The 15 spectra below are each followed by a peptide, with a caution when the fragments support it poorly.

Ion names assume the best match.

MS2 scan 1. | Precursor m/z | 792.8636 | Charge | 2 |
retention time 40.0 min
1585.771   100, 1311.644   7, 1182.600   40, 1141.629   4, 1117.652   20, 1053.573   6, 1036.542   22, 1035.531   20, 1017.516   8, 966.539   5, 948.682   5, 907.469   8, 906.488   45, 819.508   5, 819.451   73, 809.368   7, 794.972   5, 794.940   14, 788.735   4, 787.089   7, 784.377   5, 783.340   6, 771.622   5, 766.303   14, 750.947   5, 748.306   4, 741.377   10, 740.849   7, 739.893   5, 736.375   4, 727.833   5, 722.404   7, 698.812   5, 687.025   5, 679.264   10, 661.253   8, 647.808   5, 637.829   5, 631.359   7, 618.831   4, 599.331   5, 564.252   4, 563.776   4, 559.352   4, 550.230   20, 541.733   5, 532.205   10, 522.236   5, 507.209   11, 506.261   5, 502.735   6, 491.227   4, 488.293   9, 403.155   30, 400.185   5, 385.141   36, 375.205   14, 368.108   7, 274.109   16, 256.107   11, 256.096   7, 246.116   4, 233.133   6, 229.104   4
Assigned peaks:
  375.205 y3 +EAR
  488.293 y4 +L
  819.451 y7 +PYA
  906.488 y8 +S
  1035.531 y9 +E
  1182.600 y10 +F
  1311.644 y11 +E
  274.109 b2 +[+57.0215]-DT
  403.155 b3 +E
  550.230 b4 +F
  679.264 b5 +E
  766.303 b6 +S
  1017.516 y9-H2O
  647.808 y11-NH3²⁺
  256.096 b2-H2O
  385.141 b3-H2O
  661.253 b5-H2O
  246.116 a2
  1036.542 y9 13C
Rank 1: [+57.0215]-DTEFESPYALEAR
How sure: 60%
Next best: D[+57.0215]TEFESPYALEAR (confidence 15%)
Too few site-determining ions to place the modification firmly.

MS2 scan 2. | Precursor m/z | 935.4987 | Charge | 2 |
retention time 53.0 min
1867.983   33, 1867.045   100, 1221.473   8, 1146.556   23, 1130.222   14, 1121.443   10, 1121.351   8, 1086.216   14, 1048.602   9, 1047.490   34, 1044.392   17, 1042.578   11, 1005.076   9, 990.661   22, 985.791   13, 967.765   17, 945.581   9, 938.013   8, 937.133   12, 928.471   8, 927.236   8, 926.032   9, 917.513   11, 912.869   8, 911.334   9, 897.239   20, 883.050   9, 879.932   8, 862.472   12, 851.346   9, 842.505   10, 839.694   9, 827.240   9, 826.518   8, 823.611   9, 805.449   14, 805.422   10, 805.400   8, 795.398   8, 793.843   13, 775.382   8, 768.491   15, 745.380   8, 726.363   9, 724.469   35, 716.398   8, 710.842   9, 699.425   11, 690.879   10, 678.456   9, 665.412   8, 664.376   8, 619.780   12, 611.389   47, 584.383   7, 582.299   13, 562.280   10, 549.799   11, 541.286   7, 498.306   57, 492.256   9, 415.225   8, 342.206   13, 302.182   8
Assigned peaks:
  851.346 y7
  1047.490 y9 +PV
  1146.556 y10 +V
  724.469 b6
Rank 1: [+57.0215]-IVVELIVPVAC[+57.0215]EQGMR
How sure: 25%
Next best: IVVE[+57.0215]LIVPVAC[+57.0215]EQGMR (confidence 5%)
Too few site-determining ions to place the modification firmly.

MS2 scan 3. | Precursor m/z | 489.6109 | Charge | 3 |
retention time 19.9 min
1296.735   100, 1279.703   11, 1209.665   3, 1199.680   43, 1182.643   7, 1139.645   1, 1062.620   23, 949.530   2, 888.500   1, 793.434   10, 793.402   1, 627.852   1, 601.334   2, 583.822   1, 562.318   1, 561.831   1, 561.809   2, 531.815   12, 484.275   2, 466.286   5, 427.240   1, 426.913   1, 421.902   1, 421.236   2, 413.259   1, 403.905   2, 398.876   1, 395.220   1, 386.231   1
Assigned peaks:
  466.286 y3 +YKR
  793.434 y6 +PTE
  949.530 y7 +R
  1062.620 y8 +L
  531.815 y8²⁺
  1199.680 y9 +H
  1296.735 y10 +P
  1182.643 y9-NH3
  1279.703 y10-NH3
Rank 1: GIPHLRPTEYKR
How sure: 99%
Precursor mass error: -3.1 ppm | Stretches of unproven order: G1-I2, P7-E9, Y10-R12

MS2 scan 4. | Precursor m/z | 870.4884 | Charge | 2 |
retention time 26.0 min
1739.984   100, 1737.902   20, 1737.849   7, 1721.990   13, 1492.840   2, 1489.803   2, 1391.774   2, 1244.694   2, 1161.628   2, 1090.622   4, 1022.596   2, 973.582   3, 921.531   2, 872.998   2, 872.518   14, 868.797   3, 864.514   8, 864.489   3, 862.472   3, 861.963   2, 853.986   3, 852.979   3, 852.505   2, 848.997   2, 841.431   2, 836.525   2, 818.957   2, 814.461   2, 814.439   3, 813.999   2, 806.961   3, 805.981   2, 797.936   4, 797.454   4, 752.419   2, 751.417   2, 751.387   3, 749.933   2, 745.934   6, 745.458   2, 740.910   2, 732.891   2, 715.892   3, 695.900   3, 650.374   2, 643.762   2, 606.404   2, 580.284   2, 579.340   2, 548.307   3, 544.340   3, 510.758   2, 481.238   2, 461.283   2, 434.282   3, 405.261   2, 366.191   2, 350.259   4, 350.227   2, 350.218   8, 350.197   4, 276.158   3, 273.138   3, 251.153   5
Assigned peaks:
  276.158 y2 +EK
  461.283 y3 +K[+57.0215]
  548.307 y4 +S
  1090.622 y10
  1161.628 y11 +A
  695.900 y13²⁺ +TQ
  1489.803 y14 +V
  251.153 b2 +IH
  350.218 b3 +V
  579.340 b5 +TQ
  650.374 b6 +A
  751.417 b7 +T
  864.489 b8 +L
  921.531 b9 +G
  797.454 b15²⁺
  861.963 parent-NH3²⁺
  1739.984 parent
  862.472 parent-NH3²⁺ 13C
Rank 1: IHVTQATLGTGLSK[+57.0215]EK
How sure: 40%

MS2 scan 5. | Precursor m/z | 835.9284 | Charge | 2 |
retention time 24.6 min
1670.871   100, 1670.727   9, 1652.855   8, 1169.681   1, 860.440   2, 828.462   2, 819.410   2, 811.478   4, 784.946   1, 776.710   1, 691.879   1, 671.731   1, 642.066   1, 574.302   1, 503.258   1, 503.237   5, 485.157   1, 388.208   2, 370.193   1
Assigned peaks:
  811.478 y7
  691.879 y12²⁺
  388.208 b3 +C[+57.0215]KV
  503.237 b4 +N[+0.9840]
  370.193 b3-H2O
Rank 1: C[+57.0215]KVN[+0.9840]NKDLPSPIER
How sure: 60%
Next best: C[+57.0215]KVNN[+0.9840]KDLPSPIER (confidence 5%)
Too few site-determining ions to place the modification firmly.

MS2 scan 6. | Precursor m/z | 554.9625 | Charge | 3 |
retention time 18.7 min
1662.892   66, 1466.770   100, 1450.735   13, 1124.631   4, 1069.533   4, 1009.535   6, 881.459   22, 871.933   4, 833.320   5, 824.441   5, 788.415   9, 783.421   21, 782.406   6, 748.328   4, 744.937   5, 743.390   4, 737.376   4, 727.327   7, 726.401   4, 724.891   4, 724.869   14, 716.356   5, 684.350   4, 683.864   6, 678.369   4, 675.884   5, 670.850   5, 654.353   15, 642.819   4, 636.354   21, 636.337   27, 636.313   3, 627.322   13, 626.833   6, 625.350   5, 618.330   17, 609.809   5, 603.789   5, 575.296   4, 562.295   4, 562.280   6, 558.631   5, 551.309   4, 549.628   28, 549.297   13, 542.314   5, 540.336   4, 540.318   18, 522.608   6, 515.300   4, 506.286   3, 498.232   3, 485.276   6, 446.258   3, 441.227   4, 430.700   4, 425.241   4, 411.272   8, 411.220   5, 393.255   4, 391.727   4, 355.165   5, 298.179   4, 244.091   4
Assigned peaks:
  411.220 y3 +TYK
  636.337 y5 +PQ
  737.376 y6 +T
  881.459 y8 +GS
  441.227 y8²⁺
  1009.535 y9 +K
  562.295 y10²⁺ +N
  1466.770 y13 +TIE
  783.421 y14²⁺ +V
  298.179 b3 +PVT
  540.318 b5 +IE
  654.353 b6 +N
  391.727 b7²⁺ +K
  626.833 b12²⁺
  618.330 y5-H2O
  724.869 y13-H2O²⁺
  393.255 b4-H2O
  549.297 parent-NH3³⁺
  1662.892 parent
  485.276 int(IENK)
Rank 1: PVTIENKGSTPQTYK
How sure: 99%
Precursor mass error: +1.9 ppm | Stretches of unproven order: I4-E5, G8-S9, P11-Q12, T13-K15

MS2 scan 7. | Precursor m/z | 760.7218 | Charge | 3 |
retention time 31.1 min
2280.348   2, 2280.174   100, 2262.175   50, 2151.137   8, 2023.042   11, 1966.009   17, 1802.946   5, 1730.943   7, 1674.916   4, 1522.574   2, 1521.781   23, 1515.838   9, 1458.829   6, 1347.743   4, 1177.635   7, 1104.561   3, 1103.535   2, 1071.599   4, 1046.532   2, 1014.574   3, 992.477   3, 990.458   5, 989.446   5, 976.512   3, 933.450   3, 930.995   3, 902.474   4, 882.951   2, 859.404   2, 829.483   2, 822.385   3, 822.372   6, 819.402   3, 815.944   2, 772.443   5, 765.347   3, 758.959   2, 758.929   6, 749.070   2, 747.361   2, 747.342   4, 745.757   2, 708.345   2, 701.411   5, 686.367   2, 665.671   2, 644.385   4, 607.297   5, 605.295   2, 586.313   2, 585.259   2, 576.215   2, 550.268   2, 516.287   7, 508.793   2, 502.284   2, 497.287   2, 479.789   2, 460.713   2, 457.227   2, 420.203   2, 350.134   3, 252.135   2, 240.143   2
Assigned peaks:
  516.287 y5
  701.411 y6 +K[+57.0215]
  772.443 y7 +A
  1014.574 y9 +EL
  1071.599 y10 +G
  1347.743 y12 +LY
  1515.838 y14 +PA
  1730.943 y16 +TN
  2023.042 y18 +YE
  2151.137 y19 +K
  765.347 b6
  933.450 b8 +PA
  1046.532 b9 +L
  605.295 b10²⁺ +Y
  882.951 b15²⁺
  747.342 b6-H2O
  902.474 b16-H2O²⁺
  2280.174 parent
Rank 1: EKYETNPALYGELAK[+57.0215]GQSPK
How sure: 35%

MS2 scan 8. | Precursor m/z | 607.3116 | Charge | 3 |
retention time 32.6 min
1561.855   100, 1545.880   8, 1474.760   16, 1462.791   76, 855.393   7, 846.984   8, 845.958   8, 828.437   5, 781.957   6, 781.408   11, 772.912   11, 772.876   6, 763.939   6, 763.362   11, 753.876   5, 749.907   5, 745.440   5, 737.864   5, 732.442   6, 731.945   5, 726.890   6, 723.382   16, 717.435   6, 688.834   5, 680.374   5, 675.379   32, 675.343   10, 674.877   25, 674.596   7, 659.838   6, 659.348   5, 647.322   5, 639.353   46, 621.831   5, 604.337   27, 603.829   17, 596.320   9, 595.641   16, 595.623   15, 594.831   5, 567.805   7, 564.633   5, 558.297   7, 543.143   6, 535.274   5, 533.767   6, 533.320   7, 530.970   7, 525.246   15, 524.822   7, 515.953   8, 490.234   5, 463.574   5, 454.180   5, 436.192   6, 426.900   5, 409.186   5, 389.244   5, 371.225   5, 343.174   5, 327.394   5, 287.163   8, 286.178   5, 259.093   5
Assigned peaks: nothing assigned
Rank 1: unassigned

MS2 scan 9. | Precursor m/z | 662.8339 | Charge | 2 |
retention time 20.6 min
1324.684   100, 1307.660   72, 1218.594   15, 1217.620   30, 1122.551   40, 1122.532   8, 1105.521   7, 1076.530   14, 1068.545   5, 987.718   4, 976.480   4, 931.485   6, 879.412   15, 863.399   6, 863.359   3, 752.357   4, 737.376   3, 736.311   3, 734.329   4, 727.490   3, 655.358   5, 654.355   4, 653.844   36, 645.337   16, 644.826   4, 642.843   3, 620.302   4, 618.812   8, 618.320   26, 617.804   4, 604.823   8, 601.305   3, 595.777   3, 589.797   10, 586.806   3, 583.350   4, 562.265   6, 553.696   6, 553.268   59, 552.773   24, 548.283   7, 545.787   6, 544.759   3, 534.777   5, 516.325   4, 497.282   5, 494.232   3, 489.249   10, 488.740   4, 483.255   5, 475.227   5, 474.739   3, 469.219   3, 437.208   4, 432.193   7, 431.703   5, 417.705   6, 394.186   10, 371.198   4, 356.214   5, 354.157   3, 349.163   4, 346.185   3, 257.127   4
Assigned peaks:
  931.485 y9
  1068.545 y10 +H
  534.777 y10²⁺
  257.127 b2 +QQ
  394.186 b3 +H
  752.357 b6 +SRD
  1122.532 b10
  618.320 b11²⁺ +L
  589.797 y11-H2O²⁺
  620.302 b5-NH3
  734.329 b6-H2O
  863.359 b8-NH3
  431.703 b8-H2O²⁺
  432.193 b8-NH3²⁺
  488.740 b9-NH3²⁺
  1105.521 b10-NH3
  552.773 b10-H2O²⁺
  1217.620 b11-H2O
  1218.594 b11-NH3
Rank 1: QQHSRDGALELA
How sure: 60%

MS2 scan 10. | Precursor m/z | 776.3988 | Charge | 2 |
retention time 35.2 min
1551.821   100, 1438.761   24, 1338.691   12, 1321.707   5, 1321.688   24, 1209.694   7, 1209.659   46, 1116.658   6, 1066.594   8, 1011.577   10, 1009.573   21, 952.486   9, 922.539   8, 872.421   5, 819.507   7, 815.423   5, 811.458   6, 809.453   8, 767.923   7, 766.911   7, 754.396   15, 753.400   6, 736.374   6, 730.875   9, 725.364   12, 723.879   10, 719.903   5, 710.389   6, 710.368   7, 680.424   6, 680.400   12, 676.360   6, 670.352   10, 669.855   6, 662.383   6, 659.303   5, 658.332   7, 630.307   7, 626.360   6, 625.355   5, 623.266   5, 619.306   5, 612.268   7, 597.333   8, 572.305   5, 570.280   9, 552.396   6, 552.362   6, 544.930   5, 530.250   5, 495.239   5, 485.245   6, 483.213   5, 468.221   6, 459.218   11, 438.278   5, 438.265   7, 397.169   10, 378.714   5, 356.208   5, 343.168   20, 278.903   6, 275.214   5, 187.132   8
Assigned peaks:
  275.214 y2 +KK
  438.278 y3 +Y
  680.400 y5 +EL
  809.453 y6 +E
  922.539 y7 +I
  1009.573 y8 +S
  1209.659 y10 +AE
  1338.691 y11 +E
  669.855 y11²⁺
  343.168 b3 +[+57.0215]-GVE
  872.421 b8
  1321.688 y11-NH3
  710.389 y12-H2O²⁺
  612.268 b6-H2O
  725.364 b7-H2O
  1551.821 parent
  459.218 int(ESIE)
Rank 1: [+57.0215]-GVEAESIEELYKK
How sure: 70%

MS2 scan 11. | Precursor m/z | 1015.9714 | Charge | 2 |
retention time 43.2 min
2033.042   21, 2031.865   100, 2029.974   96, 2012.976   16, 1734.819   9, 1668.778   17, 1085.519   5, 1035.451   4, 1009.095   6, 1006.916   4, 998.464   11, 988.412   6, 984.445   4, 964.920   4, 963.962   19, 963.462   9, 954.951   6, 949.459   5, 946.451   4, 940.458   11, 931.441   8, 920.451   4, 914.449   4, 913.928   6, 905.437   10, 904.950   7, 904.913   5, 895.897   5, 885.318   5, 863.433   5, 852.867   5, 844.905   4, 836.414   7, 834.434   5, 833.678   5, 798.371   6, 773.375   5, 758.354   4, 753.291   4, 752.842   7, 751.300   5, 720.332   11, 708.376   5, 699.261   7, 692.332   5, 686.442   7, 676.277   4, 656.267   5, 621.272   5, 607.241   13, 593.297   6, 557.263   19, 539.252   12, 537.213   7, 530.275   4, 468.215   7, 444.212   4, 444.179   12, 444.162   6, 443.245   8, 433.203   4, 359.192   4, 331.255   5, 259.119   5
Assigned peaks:
  773.375 y14²⁺
  557.263 b6
  720.332 b7 +Y
  1668.778 b15
  913.928 b17²⁺ +GT
  963.462 b18²⁺ +V
  593.297 y6-H2O
  468.215 b5-H2O
  539.252 b6-H2O
  954.951 b18-NH3²⁺
  692.332 a7
  963.962 b18²⁺ 13C
Rank 1: EAIDGAYIDSKC[+57.0215]PFTGTVS
How sure: 90%
Precursor mass error: -1.0 ppm | Stretches of unproven order: E1-G5, I8-T15, G16-T17

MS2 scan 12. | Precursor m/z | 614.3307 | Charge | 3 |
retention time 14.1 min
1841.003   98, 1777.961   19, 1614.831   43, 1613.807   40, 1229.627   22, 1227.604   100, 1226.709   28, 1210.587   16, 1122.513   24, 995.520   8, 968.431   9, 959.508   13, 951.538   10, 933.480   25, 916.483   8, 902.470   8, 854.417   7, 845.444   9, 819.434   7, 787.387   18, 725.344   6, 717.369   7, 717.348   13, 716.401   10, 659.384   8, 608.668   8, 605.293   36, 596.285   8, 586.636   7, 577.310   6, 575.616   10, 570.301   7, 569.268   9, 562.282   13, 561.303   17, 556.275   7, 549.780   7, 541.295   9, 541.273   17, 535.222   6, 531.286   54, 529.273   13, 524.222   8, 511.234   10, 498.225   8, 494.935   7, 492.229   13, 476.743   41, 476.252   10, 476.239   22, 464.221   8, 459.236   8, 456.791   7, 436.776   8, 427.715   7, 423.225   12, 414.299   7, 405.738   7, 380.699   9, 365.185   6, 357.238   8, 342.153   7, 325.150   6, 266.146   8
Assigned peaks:
  531.286 y5
  266.146 y5²⁺
  659.384 y6 +K
  716.401 y7 +G
  845.444 y8 +E
  423.225 y8²⁺
  916.483 y9 +A
  549.780 y11-H2O²⁺
  1227.604 y12-NH3
  608.668 parent-NH3³⁺
  1841.003 parent
Rank 1: [+57.0215]-LLNKAQAEAEGKPAESK
How sure: 25%
Next best: LLNK[+57.0215]AQAEAEGKPAESK (confidence 10%)
Too few site-determining ions to place the modification firmly.

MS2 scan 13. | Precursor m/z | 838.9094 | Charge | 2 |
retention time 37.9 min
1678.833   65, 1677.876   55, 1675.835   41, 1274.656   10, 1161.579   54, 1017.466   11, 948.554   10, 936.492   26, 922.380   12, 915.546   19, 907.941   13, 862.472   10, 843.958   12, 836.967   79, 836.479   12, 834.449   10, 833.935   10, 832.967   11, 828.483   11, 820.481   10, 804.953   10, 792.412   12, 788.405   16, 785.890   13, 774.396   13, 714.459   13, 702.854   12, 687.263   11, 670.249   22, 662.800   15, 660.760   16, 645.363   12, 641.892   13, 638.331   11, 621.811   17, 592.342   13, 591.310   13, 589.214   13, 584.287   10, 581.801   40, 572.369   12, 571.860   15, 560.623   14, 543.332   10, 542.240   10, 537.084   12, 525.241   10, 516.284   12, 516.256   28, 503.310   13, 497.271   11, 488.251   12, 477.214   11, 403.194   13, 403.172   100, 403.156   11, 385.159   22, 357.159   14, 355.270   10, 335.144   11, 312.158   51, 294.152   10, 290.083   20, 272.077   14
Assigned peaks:
  1161.579 y11
  1274.656 y12 +L
  774.396 y14²⁺ +C[+57.0215]I
  290.083 b2 +EC[+57.0215]
  403.172 b3 +I
  516.256 b4 +L
  272.077 b2-H2O
  385.159 b3-H2O
Rank 1: EC[+57.0215]ILPETPDSSLSTK
How sure: 55%

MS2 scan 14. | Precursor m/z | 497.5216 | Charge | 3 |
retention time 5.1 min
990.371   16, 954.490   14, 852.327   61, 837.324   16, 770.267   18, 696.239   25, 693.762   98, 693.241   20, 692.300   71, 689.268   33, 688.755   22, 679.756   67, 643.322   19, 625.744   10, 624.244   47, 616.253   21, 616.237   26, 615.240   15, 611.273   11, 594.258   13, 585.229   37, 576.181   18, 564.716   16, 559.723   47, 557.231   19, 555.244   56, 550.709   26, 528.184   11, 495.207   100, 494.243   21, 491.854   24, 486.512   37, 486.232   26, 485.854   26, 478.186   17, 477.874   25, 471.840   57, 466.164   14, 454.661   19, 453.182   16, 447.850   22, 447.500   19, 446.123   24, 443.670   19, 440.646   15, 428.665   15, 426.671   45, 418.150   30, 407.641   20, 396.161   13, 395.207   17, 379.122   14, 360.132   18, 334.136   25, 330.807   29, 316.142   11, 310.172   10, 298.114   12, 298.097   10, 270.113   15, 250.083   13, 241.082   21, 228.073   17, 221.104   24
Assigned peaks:
  395.207 y3 +YGR
  555.244 y4 +C[+57.0215]
  692.300 y5 +H
  852.327 y6 +C[+57.0215]
  426.671 y6²⁺
  495.207 y7²⁺ +H
  559.723 y8²⁺ +E
  624.244 y9²⁺ +E
  688.755 y10²⁺ +E
  418.150 y6-NH3²⁺
  550.709 y8-H2O²⁺
  615.240 y9-H2O²⁺
  679.756 y10-H2O²⁺
  491.854 parent-NH3³⁺
Rank 1: NEEEHC[+57.0215]HC[+57.0215]YGR
How sure: 99%
Precursor mass error: -2.2 ppm | Stretches of unproven order: Y9-R11

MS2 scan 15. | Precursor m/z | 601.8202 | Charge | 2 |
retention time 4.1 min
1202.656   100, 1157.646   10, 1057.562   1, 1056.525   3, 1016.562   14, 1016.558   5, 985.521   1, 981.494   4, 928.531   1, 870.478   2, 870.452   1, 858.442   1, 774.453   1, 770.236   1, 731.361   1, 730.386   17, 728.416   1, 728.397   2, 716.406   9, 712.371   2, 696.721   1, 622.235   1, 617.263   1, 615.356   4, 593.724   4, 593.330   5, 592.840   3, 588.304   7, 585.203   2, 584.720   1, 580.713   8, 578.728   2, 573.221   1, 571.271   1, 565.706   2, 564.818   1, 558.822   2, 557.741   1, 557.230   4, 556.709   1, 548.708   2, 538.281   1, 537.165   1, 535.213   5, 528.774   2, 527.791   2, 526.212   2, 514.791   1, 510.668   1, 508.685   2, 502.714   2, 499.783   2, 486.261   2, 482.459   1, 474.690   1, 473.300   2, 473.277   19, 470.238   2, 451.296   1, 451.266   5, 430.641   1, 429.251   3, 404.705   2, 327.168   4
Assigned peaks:
  473.277 y5
  588.304 y6 +D
  716.406 y7 +K
  451.266 y8²⁺ +K[+57.0215]
  1016.558 y9 +D
  615.356 b5
  730.386 b6 +D
  985.521 b9 +PTG
  1056.525 b10 +A
  528.774 b10²⁺
  571.271 y6-NH3
  499.783 y9-H2O²⁺
  470.238 b4-NH3
  712.371 b6-H2O
  1202.656 parent
  327.168 int(PTGA)
  429.251 int(DK[+57.0215]K)
Rank 1: SVDK[+57.0215]KDPTGAK
How sure: 70%

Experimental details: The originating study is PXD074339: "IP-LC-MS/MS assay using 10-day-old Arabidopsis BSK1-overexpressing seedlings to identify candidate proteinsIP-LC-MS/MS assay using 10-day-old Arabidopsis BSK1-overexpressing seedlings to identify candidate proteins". Origin (species): Arabidopsis thaliana. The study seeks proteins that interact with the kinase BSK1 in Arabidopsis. Conditions of this sample: material: seedlings; time: 10 days; extract: anti-GFP immunoprecipitation. Digest: trypsin. Instrument: timsTOF Pro; fragmentation: CID.